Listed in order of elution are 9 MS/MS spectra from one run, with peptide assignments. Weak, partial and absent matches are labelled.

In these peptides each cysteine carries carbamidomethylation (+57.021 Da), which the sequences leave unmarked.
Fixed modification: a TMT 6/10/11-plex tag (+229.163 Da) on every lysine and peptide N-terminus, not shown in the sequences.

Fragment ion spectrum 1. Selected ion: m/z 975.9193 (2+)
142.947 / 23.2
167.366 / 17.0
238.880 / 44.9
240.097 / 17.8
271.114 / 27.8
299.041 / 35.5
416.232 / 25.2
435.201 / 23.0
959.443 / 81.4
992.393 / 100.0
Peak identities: 435.201 y3 +MER, 992.393 y8, 416.232 b2 +AD, 959.443 b7
Best candidate: ADAELDDPESEDMER (low, 60%)

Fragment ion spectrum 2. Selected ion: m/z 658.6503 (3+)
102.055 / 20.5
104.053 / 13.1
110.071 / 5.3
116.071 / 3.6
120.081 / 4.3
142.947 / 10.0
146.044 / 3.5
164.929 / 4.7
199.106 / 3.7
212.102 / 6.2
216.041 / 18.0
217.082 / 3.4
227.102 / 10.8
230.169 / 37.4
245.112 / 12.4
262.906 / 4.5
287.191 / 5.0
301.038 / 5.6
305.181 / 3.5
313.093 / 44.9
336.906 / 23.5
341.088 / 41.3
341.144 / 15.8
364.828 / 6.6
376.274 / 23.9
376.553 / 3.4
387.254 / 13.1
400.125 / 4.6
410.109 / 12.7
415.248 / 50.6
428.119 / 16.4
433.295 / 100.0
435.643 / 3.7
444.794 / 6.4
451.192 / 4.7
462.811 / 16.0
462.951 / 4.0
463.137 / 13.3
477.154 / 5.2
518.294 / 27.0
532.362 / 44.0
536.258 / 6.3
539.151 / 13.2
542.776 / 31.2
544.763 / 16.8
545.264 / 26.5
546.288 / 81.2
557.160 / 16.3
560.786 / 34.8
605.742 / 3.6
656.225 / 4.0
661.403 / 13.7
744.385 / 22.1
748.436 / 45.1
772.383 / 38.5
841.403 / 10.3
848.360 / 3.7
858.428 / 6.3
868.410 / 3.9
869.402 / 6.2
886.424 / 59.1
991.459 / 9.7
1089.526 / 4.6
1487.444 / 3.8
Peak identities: 376.274 y1 +K, 433.295 y2 +G, 532.362 y3 +V, 661.403 y4 +E, 748.436 y5 +S, 991.459 y6 +Y(+79.97), 544.763 y7^2 +P, 287.191 b1 +G, 415.248 b2 +Q, 546.288 b3 +M, 772.383 b5 +PE, 886.424 b6 +N, 868.410 b6-H2O, 869.402 b6-NH3, 387.254 a2, 518.294 a3, 744.385 a5, 858.428 a6, 199.106 PE-CO internal, 212.102 NP internal, 217.082 SE internal, 227.102 PE internal, 313.093 PY(+79.97)-CO internal, 341.088 PY(+79.97) internal, 341.144 PEN internal, 410.109 PY(+79.97)S-H2O internal, 428.119 PY(+79.97)S internal, 557.160 PY(+79.97)SE internal, 656.225 PY(+79.97)SEV internal, 102.055 immonium E, 104.053 immonium M, 216.041 immonium Y(ph), 230.169 cleaved tag
Best candidate: GQMPENPY(+79.97)SEVGK (high, 99%)
Share of listed intensity explained: 74%; Protein match: SH3 and multiple ankyrin repeat domains protein 2 (Shank2, Q80Z38); Location: 608-620

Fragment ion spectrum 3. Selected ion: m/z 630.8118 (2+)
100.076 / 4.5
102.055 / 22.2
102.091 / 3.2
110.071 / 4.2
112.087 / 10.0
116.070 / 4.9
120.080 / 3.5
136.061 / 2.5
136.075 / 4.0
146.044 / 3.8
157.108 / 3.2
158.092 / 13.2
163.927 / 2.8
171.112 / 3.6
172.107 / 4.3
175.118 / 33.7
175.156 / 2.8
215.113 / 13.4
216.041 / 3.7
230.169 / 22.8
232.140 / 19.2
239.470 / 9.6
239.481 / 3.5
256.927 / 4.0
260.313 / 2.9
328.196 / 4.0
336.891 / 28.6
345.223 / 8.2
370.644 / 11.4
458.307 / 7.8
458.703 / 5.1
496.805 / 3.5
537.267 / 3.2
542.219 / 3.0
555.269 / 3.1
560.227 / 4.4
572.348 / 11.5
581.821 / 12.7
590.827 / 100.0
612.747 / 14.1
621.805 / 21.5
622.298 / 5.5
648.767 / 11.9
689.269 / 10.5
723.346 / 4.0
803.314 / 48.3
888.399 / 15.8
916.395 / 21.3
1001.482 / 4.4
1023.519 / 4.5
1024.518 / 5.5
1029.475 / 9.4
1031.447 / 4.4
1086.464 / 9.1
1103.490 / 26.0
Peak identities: 175.118 y1 +R, 232.140 y2 +G, 345.223 y3 +L, 458.307 y4 +L, 572.348 y5 +N, 560.227 b2 +SY(+79.97), 689.269 b3 +E, 803.314 b4 +N, 916.395 b5 +L, 1029.475 b6 +L, 157.108 y1-H2O, 158.092 y1-NH3, 215.113 y2-NH3, 328.196 y3-NH3, 542.219 b2-H2O, 888.399 a5, 1001.482 a6, 581.821 prec-H3PO4^2, 621.805 prec-H2O^2, 622.298 prec-NH3^2, 171.112 LG internal, 102.055 immonium E, 112.087 immonium R-NH3, 136.075 immonium Y, 216.041 immonium Y(ph), 230.169 cleaved tag
Best candidate: SY(+79.97)ENLLGR (high, 99%)
Share of listed intensity explained: 54%; Protein match: Apical junction component 1 homolog (Ajm1, A2AJA9); Location: 468-475

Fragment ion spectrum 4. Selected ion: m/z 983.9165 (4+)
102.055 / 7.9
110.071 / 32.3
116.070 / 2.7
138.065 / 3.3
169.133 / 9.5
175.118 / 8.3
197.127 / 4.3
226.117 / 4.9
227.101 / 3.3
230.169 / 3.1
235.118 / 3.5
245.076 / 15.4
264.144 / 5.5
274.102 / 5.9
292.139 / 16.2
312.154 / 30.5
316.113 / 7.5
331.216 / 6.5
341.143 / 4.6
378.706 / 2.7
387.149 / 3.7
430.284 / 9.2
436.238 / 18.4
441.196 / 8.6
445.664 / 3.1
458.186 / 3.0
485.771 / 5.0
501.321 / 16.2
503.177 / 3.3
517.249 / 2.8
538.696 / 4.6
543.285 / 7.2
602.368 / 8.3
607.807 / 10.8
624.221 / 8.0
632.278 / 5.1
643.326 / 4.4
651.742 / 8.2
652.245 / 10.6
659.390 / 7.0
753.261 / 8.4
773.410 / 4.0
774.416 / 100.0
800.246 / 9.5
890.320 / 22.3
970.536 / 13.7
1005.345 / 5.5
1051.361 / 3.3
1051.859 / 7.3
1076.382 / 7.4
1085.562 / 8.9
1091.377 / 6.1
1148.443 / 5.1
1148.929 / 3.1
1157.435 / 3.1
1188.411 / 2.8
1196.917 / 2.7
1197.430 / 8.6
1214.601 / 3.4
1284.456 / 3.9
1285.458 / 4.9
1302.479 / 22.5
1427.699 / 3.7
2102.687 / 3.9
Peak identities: 175.118 y1 +R, 624.221 y4 +CCE, 753.261 y5 +E, 890.320 y6 +H, 445.664 y6^2, 1005.345 y7 +D, 503.177 y7^2, 1076.382 y8 +A, 538.696 y8^2, 1302.479 y10 +PE, 651.742 y10^2, 1051.361 y16^2, 1196.917 y19^2 +PGH, 331.216 b1 +T, 430.284 b2 +V, 501.321 b3 +A, 602.368 b4 +T, 659.390 b5 +G, 774.416 b6 +D, 970.536 b8 +PV, 1085.562 b9 +D, 1214.601 b10 +E, 1284.456 y10-H2O, 1285.458 y10-NH3, 169.133 PV-CO internal, 197.127 PV internal, 226.117 PQ internal, 227.101 PE internal, 235.118 HP internal, 245.076 DE internal, 274.102 TGD internal, 292.139 PGH internal, 312.154 DPV internal, 316.113 DEA internal, 341.143 PQD internal, 387.149 DEAA internal, 441.196 PVDE internal, 517.249 PGHPQ internal, 632.278 PGHPQD internal, 800.246 PQDTY(+79.97)D internal, 102.055 immonium E, 110.071 immonium H, 230.169 cleaved tag, 652.245 y10^2 isotope, 1051.859 y16^2 isotope
Best candidate: TVATGDPVDEAAALPGHPQDTY(+79.97)DPEADHECCER (fairly high, 90%); or TVATGDPVDEAAALPGHPQDT(+79.97)YDPEADHECCER (very low, 10%)
Same sequence; the site is what is uncertain.
Share of listed intensity explained: 82%; Protein match: Potassium voltage-gated channel subfamily A member 2 (Kcna2, P63141); Location: 2-34

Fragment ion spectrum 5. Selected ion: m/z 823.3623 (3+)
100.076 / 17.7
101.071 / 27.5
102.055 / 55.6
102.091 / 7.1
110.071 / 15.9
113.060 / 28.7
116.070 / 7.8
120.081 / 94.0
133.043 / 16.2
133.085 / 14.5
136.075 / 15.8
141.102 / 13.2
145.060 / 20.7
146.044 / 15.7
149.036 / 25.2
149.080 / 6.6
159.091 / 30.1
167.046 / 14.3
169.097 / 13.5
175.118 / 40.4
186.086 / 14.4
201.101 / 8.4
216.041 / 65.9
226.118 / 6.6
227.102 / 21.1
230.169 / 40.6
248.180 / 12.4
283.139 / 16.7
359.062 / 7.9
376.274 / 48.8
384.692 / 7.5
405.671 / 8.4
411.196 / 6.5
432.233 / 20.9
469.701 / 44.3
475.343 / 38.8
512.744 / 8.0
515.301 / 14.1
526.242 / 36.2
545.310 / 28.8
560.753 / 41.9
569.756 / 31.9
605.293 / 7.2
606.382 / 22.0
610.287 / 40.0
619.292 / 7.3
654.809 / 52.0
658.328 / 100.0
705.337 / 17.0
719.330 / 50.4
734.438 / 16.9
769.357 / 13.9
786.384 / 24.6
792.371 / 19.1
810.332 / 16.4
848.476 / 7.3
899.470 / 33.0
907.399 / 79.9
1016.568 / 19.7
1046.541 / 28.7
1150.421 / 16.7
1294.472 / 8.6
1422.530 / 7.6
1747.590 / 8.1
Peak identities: 175.118 y1 +R, 432.233 y3 +AW, 658.328 y5 +PE, 786.384 y6 +Q, 899.470 y7 +L, 1046.541 y8 +F, 545.310 b3 +LSD, 705.337 b4 +C, 792.371 b5 +S, 907.399 b6 +D, 1150.421 b7 +Y(+79.97), 1294.472 b9 +SG, 1422.530 b10 +Q, 769.357 y6-NH3, 384.692 y6-H2O^2, 101.071 immonium Q, 102.055 immonium E, 120.081 immonium F, 133.043 immonium C(cam), 136.075 immonium Y, 159.091 immonium W, 216.041 immonium Y(ph), 230.169 cleaved tag
Best candidate: LSDCSDY(+79.97)SGQFLQPEAWR (high, 99%)
Share of listed intensity explained: 49%; Protein match: Voltage-dependent calcium channel gamma-7 subunit (Cacng7, P62956); Location: 221-238

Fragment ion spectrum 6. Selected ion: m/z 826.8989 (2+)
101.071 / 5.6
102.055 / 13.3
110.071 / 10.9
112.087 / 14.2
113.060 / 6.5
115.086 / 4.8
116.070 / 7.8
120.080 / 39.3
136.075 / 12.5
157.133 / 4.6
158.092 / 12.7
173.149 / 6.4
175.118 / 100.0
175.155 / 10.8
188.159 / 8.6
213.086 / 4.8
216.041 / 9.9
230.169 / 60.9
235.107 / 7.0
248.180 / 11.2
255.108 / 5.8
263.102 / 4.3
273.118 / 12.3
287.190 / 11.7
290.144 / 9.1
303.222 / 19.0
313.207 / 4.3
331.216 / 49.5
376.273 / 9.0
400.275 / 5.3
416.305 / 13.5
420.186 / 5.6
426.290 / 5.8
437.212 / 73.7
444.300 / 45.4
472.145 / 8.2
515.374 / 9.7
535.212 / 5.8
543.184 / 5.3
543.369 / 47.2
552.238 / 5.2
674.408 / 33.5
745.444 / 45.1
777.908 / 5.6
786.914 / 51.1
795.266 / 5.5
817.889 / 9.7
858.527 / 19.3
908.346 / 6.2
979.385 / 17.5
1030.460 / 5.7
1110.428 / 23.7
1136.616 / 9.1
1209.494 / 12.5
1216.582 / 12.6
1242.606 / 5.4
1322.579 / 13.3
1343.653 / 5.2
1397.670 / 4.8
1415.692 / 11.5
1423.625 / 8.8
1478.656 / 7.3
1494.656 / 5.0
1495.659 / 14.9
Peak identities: 175.118 y1 +R, 290.144 y2 +D, 437.212 y3 +F, 552.238 y4 +D, 795.266 y5 +Y(+79.97), 908.346 y6 +I, 979.385 y7 +A, 1110.428 y8 +M, 1209.494 y9 +V, 1322.579 y10 +L, 331.216 b1 +T, 444.300 b2 +L, 543.369 b3 +V, 674.408 b4 +M, 745.444 b5 +A, 858.527 b6 +I, 1216.582 b8 +Y(+79.97)D, 158.092 y1-NH3, 273.118 y2-NH3, 420.186 y3-NH3, 535.212 y4-NH3, 426.290 b2-H2O, 303.222 a1, 416.305 a2, 515.374 a3, 777.908 prec-H3PO4^2, 817.889 prec-H2O^2, 235.107 DF-CO internal, 263.102 DF internal, 472.145 IY(+79.97)D internal, 543.184 AIY(+79.97)D internal, 112.087 immonium R-NH3, 120.080 immonium F, 136.075 immonium Y, 216.041 immonium Y(ph), 230.169 cleaved tag
Best candidate: TLVMAIY(+79.97)DFDR (high, 99%)
Share of listed intensity explained: 75%

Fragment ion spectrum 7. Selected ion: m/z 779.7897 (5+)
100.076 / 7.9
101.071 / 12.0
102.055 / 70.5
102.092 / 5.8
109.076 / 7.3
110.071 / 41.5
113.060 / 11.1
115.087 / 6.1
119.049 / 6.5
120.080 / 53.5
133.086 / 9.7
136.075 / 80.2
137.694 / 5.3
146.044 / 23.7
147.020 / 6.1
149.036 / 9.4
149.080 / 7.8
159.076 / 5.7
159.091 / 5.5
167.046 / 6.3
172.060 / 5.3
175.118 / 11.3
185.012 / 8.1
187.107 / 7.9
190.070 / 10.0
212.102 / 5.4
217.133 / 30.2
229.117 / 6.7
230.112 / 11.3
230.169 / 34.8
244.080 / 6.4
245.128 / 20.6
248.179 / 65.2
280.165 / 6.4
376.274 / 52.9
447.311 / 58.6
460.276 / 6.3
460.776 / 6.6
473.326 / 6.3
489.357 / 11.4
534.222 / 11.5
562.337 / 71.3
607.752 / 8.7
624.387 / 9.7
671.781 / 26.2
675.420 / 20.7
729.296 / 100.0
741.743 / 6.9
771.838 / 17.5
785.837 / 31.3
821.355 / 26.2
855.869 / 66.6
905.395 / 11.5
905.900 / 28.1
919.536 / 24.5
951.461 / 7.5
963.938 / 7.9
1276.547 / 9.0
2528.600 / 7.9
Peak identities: 376.274 y1 +K, 447.311 y2 +A, 562.337 y3 +D, 675.420 y4 +I, 919.536 y6 +PF, 460.276 y6^2, 534.222 b6^2, 607.752 b7^2 +F, 671.781 b8^2 +Q, 729.296 b9^2 +D, 785.837 b10^2 +I, 821.355 b11^2 +A, 963.938 b14^2 +SVV, 855.869 b12-H2O^2, 905.395 b13-H2O^2, 905.900 b13-NH3^2, 159.076 AS internal, 187.107 SV internal, 212.102 TQ-H2O internal, 217.133 PF-CO internal, 229.117 DI internal, 230.112 TQ internal, 245.128 PF internal, 101.071 immonium Q, 102.055 immonium E, 110.071 immonium H, 120.080 immonium F, 136.075 immonium Y, 230.169 cleaved tag, 460.776 y6^2 isotope
Best candidate: VENHY(+79.97)DFQDIASVVALTQTYATAEPFIDAK (fairly high, 90%)
Share of listed intensity explained: 75%; Protein match: Synapsin-2 (Syn2, Q64332); Location: 283-312

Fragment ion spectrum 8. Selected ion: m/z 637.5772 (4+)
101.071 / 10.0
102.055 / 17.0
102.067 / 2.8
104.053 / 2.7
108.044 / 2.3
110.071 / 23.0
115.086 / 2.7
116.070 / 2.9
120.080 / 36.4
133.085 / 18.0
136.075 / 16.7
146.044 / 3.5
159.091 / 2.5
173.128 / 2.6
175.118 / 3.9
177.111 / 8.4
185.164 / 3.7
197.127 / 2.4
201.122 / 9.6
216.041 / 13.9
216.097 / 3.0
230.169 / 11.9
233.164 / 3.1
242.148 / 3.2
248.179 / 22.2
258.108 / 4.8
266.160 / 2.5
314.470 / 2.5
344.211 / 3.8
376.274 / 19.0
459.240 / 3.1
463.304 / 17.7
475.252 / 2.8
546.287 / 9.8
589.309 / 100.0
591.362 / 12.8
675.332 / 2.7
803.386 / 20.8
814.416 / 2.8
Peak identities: 376.274 y1 +K, 463.304 y2 +S, 591.362 y3 +Q, 344.211 b1 +N, 475.252 b2 +M, 546.287 b3 +A, 675.332 b4 +E, 803.386 b5 +Q, 101.071 immonium Q, 102.055 immonium E, 104.053 immonium M, 136.075 immonium Y, 216.041 immonium Y(ph), 230.169 cleaved tag
Best candidate: NMAEQIIQEIY(+79.97)SQVQSK (medium, 65%); or NMAEQIIQEIYS(+79.97)QVQSK (very low, 30%)
Same sequence; the site is what is uncertain.
Protein match: Transketolase (Tkt, P40142); Location: 265-281

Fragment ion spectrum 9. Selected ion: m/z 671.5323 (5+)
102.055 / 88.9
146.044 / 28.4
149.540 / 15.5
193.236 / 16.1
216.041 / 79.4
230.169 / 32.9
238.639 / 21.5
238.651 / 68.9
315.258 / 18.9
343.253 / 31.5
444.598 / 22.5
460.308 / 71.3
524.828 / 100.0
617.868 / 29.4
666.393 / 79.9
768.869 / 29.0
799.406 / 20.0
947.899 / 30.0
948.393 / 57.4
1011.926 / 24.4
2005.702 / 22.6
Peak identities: 460.308 y3^2 +WKK, 524.828 y4^2 +E, 617.868 y5^2 +W, 666.393 y6^2 +P, 444.598 y6^3, 343.253 b1 +L, 799.406 b5, 768.869 b11^2, 947.899 b13^2 +Y(+79.97)D, 1011.926 b14^2 +Q, 315.258 a1, 102.055 immonium E, 216.041 immonium Y(ph), 230.169 cleaved tag, 948.393 b13^2 isotope
Best candidate: LPEDDERPPEEY(+79.97)DQPWEWKK (fairly high, 90%)
Share of listed intensity explained: 81%; Protein match: SH2 domain-containing adapter protein F (Shf, Q8CG80); Location: 53-72

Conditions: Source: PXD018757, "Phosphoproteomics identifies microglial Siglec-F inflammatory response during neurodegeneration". Sample species: Mus musculus. Enzyme used for proteolysis: trypsin. Peptide fragmentation: HCD.